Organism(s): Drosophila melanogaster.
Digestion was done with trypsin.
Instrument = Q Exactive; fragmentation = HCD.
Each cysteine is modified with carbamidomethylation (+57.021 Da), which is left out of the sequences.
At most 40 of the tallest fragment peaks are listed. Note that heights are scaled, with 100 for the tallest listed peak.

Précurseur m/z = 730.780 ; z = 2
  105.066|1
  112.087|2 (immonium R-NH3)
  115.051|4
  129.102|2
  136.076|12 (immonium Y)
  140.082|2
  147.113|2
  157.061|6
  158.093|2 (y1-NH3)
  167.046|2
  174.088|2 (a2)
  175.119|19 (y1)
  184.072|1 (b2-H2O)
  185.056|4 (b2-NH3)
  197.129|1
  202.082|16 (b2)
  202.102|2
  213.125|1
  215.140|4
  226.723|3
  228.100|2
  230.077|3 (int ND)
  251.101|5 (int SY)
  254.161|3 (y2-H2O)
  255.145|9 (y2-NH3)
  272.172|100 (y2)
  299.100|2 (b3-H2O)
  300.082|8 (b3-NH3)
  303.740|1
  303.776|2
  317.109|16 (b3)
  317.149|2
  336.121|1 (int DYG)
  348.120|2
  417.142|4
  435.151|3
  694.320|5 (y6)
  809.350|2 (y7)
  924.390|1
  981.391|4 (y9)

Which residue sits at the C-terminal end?
Arginine, R.

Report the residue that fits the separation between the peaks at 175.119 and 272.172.
The distance between the peaks is 97.053, which fits the residue mass of proline (P), 97.053.

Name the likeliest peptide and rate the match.
SNDYGDDGSYDPR
Confidence: confident, 99%